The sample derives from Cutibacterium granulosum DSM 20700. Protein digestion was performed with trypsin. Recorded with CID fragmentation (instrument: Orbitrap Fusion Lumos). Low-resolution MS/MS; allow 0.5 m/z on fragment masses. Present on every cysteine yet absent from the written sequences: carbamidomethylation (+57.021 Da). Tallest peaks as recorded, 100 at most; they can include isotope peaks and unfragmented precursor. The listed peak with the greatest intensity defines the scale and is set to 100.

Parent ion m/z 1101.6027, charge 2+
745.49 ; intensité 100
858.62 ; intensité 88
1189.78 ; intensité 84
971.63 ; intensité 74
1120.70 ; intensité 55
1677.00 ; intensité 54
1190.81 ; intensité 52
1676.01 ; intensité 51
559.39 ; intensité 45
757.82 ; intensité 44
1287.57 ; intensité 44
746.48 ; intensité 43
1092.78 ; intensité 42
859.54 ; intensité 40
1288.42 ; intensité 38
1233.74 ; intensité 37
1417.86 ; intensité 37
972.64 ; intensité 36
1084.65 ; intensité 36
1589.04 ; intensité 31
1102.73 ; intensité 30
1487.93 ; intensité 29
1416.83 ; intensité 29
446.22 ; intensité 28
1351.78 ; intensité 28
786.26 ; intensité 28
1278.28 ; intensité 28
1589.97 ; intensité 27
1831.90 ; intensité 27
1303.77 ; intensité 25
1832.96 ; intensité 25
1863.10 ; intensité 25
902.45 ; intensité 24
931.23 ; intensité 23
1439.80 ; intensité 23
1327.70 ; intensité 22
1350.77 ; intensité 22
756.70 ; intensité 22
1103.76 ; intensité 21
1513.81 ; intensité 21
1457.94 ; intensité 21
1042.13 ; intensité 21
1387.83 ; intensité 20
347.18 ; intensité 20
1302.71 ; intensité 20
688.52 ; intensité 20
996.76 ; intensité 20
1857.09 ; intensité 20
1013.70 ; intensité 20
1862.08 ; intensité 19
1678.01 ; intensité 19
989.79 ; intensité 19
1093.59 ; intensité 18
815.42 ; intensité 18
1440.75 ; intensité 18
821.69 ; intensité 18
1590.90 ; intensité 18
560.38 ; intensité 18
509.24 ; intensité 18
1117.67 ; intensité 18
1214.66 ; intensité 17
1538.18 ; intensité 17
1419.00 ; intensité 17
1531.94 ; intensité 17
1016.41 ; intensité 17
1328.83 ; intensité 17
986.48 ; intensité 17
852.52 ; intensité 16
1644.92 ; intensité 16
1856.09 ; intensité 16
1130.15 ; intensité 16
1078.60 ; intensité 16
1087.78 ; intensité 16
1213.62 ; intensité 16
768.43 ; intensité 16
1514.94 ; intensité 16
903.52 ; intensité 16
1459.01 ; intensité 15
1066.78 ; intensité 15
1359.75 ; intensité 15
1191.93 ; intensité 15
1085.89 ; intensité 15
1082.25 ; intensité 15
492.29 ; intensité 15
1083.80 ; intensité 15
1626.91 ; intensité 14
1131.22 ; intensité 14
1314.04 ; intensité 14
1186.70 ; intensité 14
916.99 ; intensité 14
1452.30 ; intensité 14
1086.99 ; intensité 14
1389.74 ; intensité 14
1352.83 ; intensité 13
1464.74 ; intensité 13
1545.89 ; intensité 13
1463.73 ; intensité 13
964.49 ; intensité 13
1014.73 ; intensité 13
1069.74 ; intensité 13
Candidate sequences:
1. QVISVSGDGGLSMLLGELVTAR, probability 0.90
Precursor mass error: +8.3 ppm
Matched intensity: 51%
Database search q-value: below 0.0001
Precursor neutral mass: 2201.191 Da
Fragment assignments:
347.18,y_3
446.22,y_4
559.39,y_5
688.52,y_6
745.49,y_7
858.62,y_8
971.63,y_9
1189.78,y_11
1302.71,y_12
1359.75,y_13
1416.83,y_14
1531.94,y_15
1589.04,y_16
1676.01,y_17
1862.08,y_19
1013.70,b_11
1457.94,b_15
1856.09,b_19
1084.65,y_10-H2O
768.43,b_8-H2O
1213.62,b_13-H2O
1214.66,b_13-NH3
1327.70,b_14-NH3
1439.80,b_15-H2O
1626.91,b_17-NH3
815.42,a_9
1092.78,precursor-H2O 2+
560.38,y_5 M+1
746.48,y_7 M+1
859.54,y_8 M+1
972.64,y_9 M+1
1014.73,b_11 M+1
1190.81,y_11 M+1
1328.83,b_14-NH3 M+1
1440.75,b_15-H2O M+1
1459.01,b_15 M+1
1589.97,y_16 M+1
1677.00,y_17 M+1
1857.09,b_19 M+1
1863.10,y_19 M+1